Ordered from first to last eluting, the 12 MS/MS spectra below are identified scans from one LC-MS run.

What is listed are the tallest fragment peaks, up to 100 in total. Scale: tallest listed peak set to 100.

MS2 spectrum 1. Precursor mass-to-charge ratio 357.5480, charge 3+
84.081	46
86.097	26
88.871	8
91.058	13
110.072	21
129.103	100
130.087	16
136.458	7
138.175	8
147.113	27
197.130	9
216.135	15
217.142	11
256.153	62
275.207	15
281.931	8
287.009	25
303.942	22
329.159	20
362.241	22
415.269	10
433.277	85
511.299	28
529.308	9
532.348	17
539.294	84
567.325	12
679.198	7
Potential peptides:
  DGRPLVASKK: 0.99
Modified residues: none | Formula: C46H83N15O14 | Precursor mass error: -2.1 ppm | Protein match: Titin (Ttn, A2ASS6)
Identified fragments:
| m/z | ion |
|---|---|
| 84.081 | immonium K-17 |
| 86.097 | immonium L/I |
| 129.103 | y1-18 |
| 130.087 | y1-17 |
| 147.113 | y1 |
| 216.135 | internal SK |
| 217.142 | y4^2+ |
| 275.207 | y2 |
| 329.159 | b3 |
| 362.241 | y3 |
| 415.269 | y4-18 |
| 433.277 | y4 |
| 511.299 | a5 |
| 532.348 | y5 |
| 539.294 | b5 |

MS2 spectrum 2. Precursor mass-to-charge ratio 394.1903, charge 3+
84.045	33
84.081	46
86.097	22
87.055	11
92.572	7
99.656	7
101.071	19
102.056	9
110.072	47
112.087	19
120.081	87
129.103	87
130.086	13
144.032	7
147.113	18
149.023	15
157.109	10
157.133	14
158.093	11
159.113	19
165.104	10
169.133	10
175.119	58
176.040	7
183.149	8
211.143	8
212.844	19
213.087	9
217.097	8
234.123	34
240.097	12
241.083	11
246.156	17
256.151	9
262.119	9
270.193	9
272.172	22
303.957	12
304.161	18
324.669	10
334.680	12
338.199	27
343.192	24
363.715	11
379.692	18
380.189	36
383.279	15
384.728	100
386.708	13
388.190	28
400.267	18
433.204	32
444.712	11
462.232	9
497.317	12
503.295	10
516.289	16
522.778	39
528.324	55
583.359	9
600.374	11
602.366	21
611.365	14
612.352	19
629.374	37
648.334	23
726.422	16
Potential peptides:
  QEFQSKEER: 0.98
Modified residues: none | Formula: C49H77N15O19 | Precursor mass error: -2.5 ppm | Protein match: Titin (Ttn, A2ASS6)
Identified fragments:
| m/z | ion |
|---|---|
| 84.045 | immonium E-18 |
| 84.081 | immonium K-17 |
| 101.071 | a1 |
| 102.056 | immonium E |
| 112.087 | immonium R-17 |
| 120.081 | immonium F |
| 157.109 | y1-18 |
| 158.093 | y1-17 |
| 175.119 | y1 |
| 240.097 | b2-18 |
| 241.083 | b2-17 |
| 304.161 | y2 |
| 324.669 | y5^2+ |
| 379.692 | y6-18^2+ |
| 380.189 | y6-17^2+ |
| 388.190 | p-18^3+ |
| 433.204 | y3 |
| 462.232 | y7^2+ |
| 648.334 | y5 |

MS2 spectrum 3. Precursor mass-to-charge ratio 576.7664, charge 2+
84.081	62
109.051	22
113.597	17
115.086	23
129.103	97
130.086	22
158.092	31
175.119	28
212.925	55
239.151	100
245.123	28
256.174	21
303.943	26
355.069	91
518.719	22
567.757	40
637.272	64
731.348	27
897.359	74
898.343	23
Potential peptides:
  VRMEASGC(+57.02)SR: 0.90
Modified residues: carbamidomethylation on C8 | Formula: C43H77N17O16S2 | Precursor mass error: +0.6 ppm | Protein match: Obscurin (Obscn, A2AAJ9)
Identified fragments:
| m/z | ion |
|---|---|
| 158.092 | y1-17 |
| 175.119 | y1 |
| 239.151 | b2-17 |
| 245.123 | y2-17 |
| 256.174 | b2 |
| 518.719 | y9-17^2+ |
| 567.757 | p-18^2+ |
| 637.272 | y6 |
| 731.348 | b7 |
| 897.359 | y8 |

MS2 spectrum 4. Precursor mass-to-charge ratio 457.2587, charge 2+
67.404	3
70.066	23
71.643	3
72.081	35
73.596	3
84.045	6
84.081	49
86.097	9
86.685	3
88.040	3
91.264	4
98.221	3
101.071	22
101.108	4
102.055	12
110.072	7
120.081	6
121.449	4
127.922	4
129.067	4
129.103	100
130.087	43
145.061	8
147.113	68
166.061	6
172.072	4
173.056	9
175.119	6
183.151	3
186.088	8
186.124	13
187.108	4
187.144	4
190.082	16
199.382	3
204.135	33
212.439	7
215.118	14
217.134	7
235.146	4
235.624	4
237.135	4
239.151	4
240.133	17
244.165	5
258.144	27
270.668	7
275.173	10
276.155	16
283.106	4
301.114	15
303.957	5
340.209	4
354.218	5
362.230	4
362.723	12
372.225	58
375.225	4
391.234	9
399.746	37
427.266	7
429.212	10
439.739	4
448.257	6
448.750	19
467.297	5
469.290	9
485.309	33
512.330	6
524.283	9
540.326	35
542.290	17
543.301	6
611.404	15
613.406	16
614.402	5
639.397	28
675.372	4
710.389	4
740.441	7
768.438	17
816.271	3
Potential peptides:
  DGQKLPAGK: 0.99
Modified residues: none | Formula: C39H68N12O13 | Precursor mass error: -0.0 ppm | Protein match: Titin (Ttn, A2ASS6)
Identified fragments:
| m/z | ion |
|---|---|
| 70.066 | immonium P |
| 84.045 | immonium Q-17 |
| 84.081 | immonium K-17 |
| 86.097 | immonium L/I |
| 88.040 | a1 |
| 101.071 | immonium Q |
| 101.108 | immonium K |
| 129.067 | internal AG |
| 129.103 | y1-18 |
| 130.087 | y1-17 |
| 145.061 | a2 |
| 147.113 | y1 |
| 173.056 | b2 |
| 186.088 | internal GQ |
| 186.124 | y2-18 |
| 187.108 | y2-17 |
| 204.135 | y2 |
| 258.144 | y3-17 |
| 275.173 | y3 |
| 283.106 | b3-18 |
| 301.114 | b3 |
| 362.723 | y7-17^2+ |
| 372.225 | y4 |
| 391.234 | y8-17^2+ |
| 399.746 | y8^2+ |
| 427.266 | internal GQKL |
| 429.212 | b4 |
| 448.257 | p-18^2+ |
| 448.750 | p-17^2+ |
| 467.297 | internal QKLP |
| 485.309 | y5 |
| 524.283 | b5-18 |
| 542.290 | b5 |
| 613.406 | y6 |
| 710.389 | b7 |
Apparently also in the isolation window: RIAQAVEK, charge 2, m/z 457.77; its peaks: y2 276.155, y3 375.225, b4 469.290, b5 540.326, b6 639.397, b7 768.438

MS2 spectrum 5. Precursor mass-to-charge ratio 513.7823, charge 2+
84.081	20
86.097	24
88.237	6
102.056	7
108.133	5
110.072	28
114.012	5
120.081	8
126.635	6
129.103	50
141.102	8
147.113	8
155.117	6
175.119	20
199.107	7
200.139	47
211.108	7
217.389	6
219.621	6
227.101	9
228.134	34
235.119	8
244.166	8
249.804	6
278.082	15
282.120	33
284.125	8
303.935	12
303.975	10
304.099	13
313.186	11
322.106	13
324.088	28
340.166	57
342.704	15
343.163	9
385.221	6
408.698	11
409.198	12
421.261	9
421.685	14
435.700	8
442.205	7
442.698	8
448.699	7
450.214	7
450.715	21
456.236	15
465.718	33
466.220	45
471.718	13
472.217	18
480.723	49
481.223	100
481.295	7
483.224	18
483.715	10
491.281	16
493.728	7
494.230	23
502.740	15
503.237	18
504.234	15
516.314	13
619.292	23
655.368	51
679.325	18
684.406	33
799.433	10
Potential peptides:
  NLDPAPSKGK: 0.90
Modified residues: none | Formula: C44H75N13O15 | Precursor mass error: -0.5 ppm
Identified fragments:
| m/z | ion |
|---|---|
| 84.081 | immonium K-17 |
| 86.097 | immonium L/I |
| 129.103 | y1-18 |
| 147.113 | y1 |
| 200.139 | a2 |
| 211.108 | b2-17 |
| 228.134 | b2 |
| 342.704 | y7^2+ |
| 343.163 | b3 |
| 494.230 | b5-17 |
| 516.314 | y5 |
| 684.406 | y7 |
| 799.433 | y8 |

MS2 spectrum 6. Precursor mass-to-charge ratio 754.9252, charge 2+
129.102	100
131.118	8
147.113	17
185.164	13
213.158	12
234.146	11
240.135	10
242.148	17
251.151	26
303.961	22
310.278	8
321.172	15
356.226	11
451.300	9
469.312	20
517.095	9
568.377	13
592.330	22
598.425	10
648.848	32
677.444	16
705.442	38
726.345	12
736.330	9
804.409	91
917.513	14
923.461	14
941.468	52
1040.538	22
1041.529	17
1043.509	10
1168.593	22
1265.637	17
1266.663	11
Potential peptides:
  VLKQVHPDTGISSK: 0.99
Modified residues: none | Formula: C66H113N19O21 | Precursor mass error: +0.0 ppm
Identified fragments:
| m/z | ion |
|---|---|
| 129.102 | y1-18 |
| 147.113 | y1 |
| 185.164 | a2 |
| 213.158 | b2 |
| 234.146 | y2 |
| 321.172 | y3 |
| 356.226 | internal KQV |
| 451.300 | b4-18 |
| 469.312 | b4 |
| 568.377 | b5 |
| 592.330 | y6 |
| 648.848 | y12^2+ |
| 677.444 | a6 |
| 705.442 | b6 |
| 804.409 | y8 |
| 917.513 | b8 |
| 923.461 | y9-18 |
| 941.468 | y9 |
| 1040.538 | y10 |
| 1168.593 | y11 |

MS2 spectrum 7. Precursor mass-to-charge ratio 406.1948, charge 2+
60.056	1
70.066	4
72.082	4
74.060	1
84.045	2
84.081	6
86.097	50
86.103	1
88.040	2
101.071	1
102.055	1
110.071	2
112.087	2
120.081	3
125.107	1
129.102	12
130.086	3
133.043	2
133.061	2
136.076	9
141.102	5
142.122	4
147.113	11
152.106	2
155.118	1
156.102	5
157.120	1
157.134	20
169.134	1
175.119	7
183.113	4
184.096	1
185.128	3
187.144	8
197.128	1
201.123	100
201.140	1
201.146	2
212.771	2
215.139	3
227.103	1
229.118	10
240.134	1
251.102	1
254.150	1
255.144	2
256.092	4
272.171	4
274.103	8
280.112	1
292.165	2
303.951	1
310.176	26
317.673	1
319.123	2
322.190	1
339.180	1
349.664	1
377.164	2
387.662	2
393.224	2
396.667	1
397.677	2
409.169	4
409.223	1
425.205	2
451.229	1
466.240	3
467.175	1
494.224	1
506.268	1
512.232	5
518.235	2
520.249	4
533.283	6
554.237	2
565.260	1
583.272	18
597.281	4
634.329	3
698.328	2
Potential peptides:
  DIASDYK: 0.99
Modified residues: none | Formula: C35H54N8O14 | Precursor mass error: -1.1 ppm | Protein match: Nebulin (Neb, A0A571BF58)
Identified fragments:
| m/z | ion |
|---|---|
| 84.081 | immonium K-17 |
| 86.097 | immonium L/I |
| 88.040 | a1 |
| 129.102 | y1-18 |
| 130.086 | y1-17 |
| 136.076 | immonium Y |
| 147.113 | y1 |
| 157.134 | internal IA-28 |
| 185.128 | internal IA |
| 201.123 | a2 |
| 229.118 | b2 |
| 256.092 | internal ASD-18 |
| 274.103 | internal ASD |
| 292.165 | y2-18 |
| 310.176 | y2 |
| 397.677 | p-17^2+ |
| 425.205 | y3 |
| 494.224 | y4-18 |
| 512.232 | y4 |
| 565.260 | y5-18 |
| 583.272 | y5 |

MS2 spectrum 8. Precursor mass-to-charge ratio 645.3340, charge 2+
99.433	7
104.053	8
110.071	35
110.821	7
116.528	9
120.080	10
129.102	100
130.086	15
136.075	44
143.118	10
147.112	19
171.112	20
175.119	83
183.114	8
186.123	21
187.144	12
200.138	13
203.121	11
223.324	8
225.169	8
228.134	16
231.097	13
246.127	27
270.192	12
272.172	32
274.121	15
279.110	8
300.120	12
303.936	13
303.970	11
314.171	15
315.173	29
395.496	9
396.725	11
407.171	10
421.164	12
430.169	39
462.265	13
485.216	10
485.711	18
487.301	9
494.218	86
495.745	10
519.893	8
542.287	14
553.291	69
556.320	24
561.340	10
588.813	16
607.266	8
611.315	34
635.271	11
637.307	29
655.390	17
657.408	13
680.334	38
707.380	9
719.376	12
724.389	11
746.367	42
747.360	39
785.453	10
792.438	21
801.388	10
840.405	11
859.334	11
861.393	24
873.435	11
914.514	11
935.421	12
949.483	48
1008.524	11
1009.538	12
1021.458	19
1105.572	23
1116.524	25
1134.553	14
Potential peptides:
  (+42.01)-AAPSEHVGLGGPR: 0.99
Modified residues: acetylation on the N-terminus | Formula: C55H88N18O18 | Precursor mass error: +0.8 ppm | Protein match: Neuralized E3 ubiquitin protein ligase 2 (Neurl2, A2A5J5)
Identified fragments:
| m/z | ion |
|---|---|
| 110.071 | immonium H |
| 175.119 | y1 |
| 228.134 | internal GLG |
| 272.172 | y2 |
| 396.725 | y8^2+ |
| 553.291 | y11^2+ |
| 556.320 | y6 |
| 588.813 | y12^2+ |
| 635.271 | b6 |
| 655.390 | y7 |
| 792.438 | y8 |
| 1008.524 | y10 |
| 1105.572 | y11 |

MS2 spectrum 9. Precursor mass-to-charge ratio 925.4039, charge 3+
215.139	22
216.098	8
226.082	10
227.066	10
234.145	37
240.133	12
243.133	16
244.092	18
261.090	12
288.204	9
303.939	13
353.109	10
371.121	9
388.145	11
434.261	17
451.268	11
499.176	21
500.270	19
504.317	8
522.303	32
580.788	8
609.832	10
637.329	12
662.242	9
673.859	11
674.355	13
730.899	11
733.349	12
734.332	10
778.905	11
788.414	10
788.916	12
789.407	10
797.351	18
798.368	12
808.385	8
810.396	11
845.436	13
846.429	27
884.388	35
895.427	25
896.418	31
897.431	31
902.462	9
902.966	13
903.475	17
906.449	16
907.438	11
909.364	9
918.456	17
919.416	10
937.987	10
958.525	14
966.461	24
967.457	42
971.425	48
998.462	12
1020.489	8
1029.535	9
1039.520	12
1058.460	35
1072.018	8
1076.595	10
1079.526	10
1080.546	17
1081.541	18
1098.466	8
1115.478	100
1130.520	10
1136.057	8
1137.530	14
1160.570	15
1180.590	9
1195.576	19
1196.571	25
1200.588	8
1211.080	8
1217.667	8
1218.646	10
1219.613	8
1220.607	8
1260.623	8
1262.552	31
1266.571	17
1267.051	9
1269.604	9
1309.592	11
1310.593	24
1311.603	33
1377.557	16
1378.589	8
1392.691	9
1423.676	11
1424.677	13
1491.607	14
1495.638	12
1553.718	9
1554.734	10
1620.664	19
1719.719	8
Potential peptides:
  QDSGQYTFKVENDFGSSSC(+57.02)DAYLR: 0.99
Modified residues: carbamidomethylation on C19 | Formula: C118H172N32O44S | Precursor mass error: -1.0 ppm | Protein match: Titin (Ttn, A2ASS6)
Identified fragments:
| m/z | ion |
|---|---|
| 216.098 | a2 |
| 226.082 | b2-18 |
| 227.066 | b2-17 |
| 244.092 | b2 |
| 288.204 | y2 |
| 371.121 | b4-17 |
| 388.145 | b4 |
| 451.268 | y3 |
| 499.176 | b5-17 |
| 522.303 | y4 |
| 637.329 | y5 |
| 662.242 | b6-17 |
| 797.351 | y6 |
| 884.388 | y7 |
| 909.364 | b8-18 |
| 919.416 | p-18^3+ |
| 971.425 | y8 |
| 1058.460 | y9 |
| 1098.466 | y10-17 |
| 1115.478 | y10 |
| 1137.530 | b10-17 |
| 1262.552 | y11 |
| 1266.571 | b11-17 |
| 1377.557 | y12 |
| 1491.607 | y13 |
| 1495.638 | b13-17 |
| 1620.664 | y14 |
| 1719.719 | y15 |

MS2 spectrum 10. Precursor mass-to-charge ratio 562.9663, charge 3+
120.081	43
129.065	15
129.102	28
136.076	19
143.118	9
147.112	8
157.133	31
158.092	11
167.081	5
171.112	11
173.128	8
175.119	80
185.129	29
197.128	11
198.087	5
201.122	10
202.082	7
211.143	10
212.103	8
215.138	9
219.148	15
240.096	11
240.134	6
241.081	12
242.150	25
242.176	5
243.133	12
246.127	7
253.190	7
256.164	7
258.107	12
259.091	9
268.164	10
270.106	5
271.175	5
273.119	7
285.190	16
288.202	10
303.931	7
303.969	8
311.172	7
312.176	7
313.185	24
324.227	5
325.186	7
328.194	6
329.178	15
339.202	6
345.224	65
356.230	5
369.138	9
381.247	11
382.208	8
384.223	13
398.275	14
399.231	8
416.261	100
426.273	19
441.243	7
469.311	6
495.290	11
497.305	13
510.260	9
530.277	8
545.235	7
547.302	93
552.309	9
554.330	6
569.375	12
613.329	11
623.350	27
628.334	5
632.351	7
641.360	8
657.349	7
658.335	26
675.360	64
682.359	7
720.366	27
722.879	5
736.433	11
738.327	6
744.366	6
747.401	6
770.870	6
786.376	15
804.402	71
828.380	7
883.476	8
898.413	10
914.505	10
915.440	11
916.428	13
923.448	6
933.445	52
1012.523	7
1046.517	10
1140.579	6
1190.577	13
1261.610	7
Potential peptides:
  LAAGLAGSLEEQMAGLR: 0.99
Modified residues: none | Formula: C71H123N21O24S | Precursor mass error: +0.0 ppm | Protein match: Alpha-actinin-3 (Actn3, O88990)
Identified fragments:
| m/z | ion |
|---|---|
| 129.065 | internal AG |
| 143.118 | internal GL-28 |
| 157.133 | a2 |
| 158.092 | y1-17 |
| 171.112 | internal GL |
| 173.128 | internal SL-28 |
| 175.119 | y1 |
| 185.129 | b2 |
| 201.122 | internal SL |
| 215.138 | internal LE-28 |
| 240.096 | internal EQ-18 |
| 241.081 | internal EE-18 |
| 242.150 | internal AGL |
| 243.133 | internal LE |
| 256.164 | b3 |
| 258.107 | internal EQ |
| 259.091 | internal EE |
| 271.175 | y2-17 |
| 285.190 | a4 |
| 288.202 | y2 |
| 313.185 | b4 |
| 328.194 | y3-17 |
| 345.224 | y3 |
| 398.275 | a5 |
| 399.231 | y4-17 |
| 416.261 | y4 |
| 426.273 | b5 |
| 469.311 | a6 |
| 497.305 | b6 |
| 530.277 | y5-17 |
| 547.302 | y5 |
| 554.330 | b7 |
| 623.350 | b8-18 |
| 641.360 | b8 |
| 658.335 | y6-17 |
| 675.360 | y6 |
| 736.433 | b9-18 |
| 804.402 | y7 |
| 883.476 | b10 |
| 915.440 | y8-18 |
| 916.428 | y8-17 |
| 933.445 | y8 |
| 1012.523 | b11 |
| 1046.517 | y9 |
| 1140.579 | b12 |
| 1190.577 | y11 |
| 1261.610 | y12 |

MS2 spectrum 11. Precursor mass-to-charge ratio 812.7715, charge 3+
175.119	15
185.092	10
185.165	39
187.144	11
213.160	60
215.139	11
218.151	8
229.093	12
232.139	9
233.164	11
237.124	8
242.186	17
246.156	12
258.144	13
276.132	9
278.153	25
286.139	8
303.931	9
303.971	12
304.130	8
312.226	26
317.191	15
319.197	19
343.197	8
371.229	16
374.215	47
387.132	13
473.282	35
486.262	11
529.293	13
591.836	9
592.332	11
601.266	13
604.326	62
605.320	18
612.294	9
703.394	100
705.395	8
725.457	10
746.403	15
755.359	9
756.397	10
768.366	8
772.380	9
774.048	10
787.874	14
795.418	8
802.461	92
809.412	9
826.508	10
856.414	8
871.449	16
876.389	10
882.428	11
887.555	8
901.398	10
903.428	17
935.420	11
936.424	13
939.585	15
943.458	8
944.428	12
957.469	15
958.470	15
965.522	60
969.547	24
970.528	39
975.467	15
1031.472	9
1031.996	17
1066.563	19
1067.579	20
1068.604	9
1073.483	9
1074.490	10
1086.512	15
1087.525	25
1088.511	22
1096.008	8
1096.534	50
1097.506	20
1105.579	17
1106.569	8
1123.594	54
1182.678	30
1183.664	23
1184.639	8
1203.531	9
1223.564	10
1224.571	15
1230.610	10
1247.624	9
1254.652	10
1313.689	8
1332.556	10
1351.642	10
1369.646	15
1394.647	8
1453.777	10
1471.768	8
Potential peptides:
  VLVVKDATLQDMGTYVVMVGAAR: 0.99
Modified residues: none | Formula: C107H182N28O32S2 | Precursor mass error: +0.4 ppm | Protein match: Titin (Ttn, A2ASS6)
Identified fragments:
| m/z | ion |
|---|---|
| 175.119 | y1 |
| 185.165 | a2 |
| 187.144 | internal TL-28 |
| 213.160 | b2 |
| 215.139 | internal TL |
| 246.156 | y2 |
| 312.226 | b3 |
| 317.191 | y3 |
| 319.197 | b6-17^2+ |
| 343.197 | internal VKD |
| 374.215 | y4 |
| 473.282 | y5 |
| 591.836 | b11^2+ |
| 592.332 | b11^2+ isotope |
| 604.326 | y6 |
| 703.394 | y7 |
| 725.457 | b7 |
| 802.461 | y8 |
| 809.412 | b15-17^2+ |
| 826.508 | b8 |
| 856.414 | y16^2+ |
| 939.585 | b9 |
| 965.522 | y9 |
| 1066.563 | y10 |
| 1105.579 | y11-18 |
| 1106.569 | y11-17 |
| 1123.594 | y11 |
| 1182.678 | b11 |
| 1254.652 | y12 |
| 1313.689 | b12 |
| 1351.642 | y13-18 |
| 1369.646 | y13 |
| 1453.777 | b14-18 |
| 1471.768 | b14 |

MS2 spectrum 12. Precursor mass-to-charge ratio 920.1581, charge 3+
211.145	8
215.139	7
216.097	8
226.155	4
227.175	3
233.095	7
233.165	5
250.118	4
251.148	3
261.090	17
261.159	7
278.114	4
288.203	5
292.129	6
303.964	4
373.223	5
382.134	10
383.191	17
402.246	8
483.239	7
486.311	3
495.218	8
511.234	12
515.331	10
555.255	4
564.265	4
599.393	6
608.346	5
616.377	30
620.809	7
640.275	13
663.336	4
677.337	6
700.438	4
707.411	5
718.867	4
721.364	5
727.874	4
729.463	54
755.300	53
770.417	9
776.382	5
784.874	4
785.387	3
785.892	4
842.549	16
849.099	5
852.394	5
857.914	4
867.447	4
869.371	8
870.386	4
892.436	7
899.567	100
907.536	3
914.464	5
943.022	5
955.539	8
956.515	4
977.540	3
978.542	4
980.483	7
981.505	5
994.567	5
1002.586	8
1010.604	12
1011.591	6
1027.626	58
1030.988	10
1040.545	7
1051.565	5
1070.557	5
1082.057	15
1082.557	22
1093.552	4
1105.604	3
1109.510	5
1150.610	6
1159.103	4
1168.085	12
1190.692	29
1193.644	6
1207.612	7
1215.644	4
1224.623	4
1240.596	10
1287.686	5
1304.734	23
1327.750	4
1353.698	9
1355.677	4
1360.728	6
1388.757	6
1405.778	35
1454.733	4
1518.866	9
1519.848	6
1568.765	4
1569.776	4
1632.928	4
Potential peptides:
  MEIHEDPKFLITNYQGILTLNIR: 0.99
Modified residues: none | Formula: C125H200N32O36S | Precursor mass error: +0.0 ppm | Protein match: Myosin-binding protein C, fast-type (Mybpc2, Q5XKE0)
Identified fragments:
| m/z | ion |
|---|---|
| 216.097 | internal TN |
| 226.155 | internal PK |
| 227.175 | internal LI |
| 233.095 | a2 |
| 233.165 | internal FL-28 |
| 250.118 | internal NY-28 |
| 251.148 | internal IH |
| 261.090 | b2 |
| 261.159 | internal FL |
| 278.114 | internal NY |
| 288.203 | y2 |
| 292.129 | internal YQ |
| 373.223 | internal PKF |
| 382.134 | internal HED |
| 402.246 | y3 |
| 483.239 | a4 |
| 486.311 | internal PKFL |
| 495.218 | internal IHED |
| 511.234 | b4 |
| 515.331 | y4 |
| 555.255 | b9-18^2+ |
| 564.265 | b9^2+ |
| 599.393 | internal PKFLI |
| 616.377 | y5 |
| 620.809 | b10^2+ |
| 640.275 | b5 |
| 700.438 | internal PKFLIT |
| 718.867 | b12-18^2+ |
| 727.874 | b12^2+ |
| 729.463 | y6 |
| 755.300 | b6 |
| 776.382 | b13-17^2+ |
| 842.549 | y7 |
| 857.914 | b14-17^2+ |
| 899.567 | y8 |
| 1002.586 | y17^2+ |
| 1010.604 | y9-17 |
| 1027.626 | y9 |
| 1109.510 | b9-18 |
| 1190.692 | y10 |
| 1240.596 | b10 |
| 1304.734 | y11 |
| 1353.698 | b11 |
| 1388.757 | y12-17 |
| 1405.778 | y12 |
| 1454.733 | b12 |
| 1518.866 | y13 |
| 1568.765 | b13 |
| 1569.776 | b13 isotope |
Apparently also in the isolation window: LTPIGDPTMVVEWLHDGKPLEAANR, charge 3, m/z 920.48; its peaks: b2 215.139, y7 770.417, y9 955.539, y10 1070.557, y11 1207.612

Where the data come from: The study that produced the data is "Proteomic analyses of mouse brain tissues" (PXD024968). Organism: Mus musculus. Tissue proteins run briefly into an SDS-PAGE gel, single band excised, trypsin digested; label-free shotgun LC-MS/MS on a Q Exactive HF; Mascot search against mouse SwissProt. Cleaved with trypsin. Tandem mass spectra were obtained on Q Exactive HF by means of HCD fragmentation.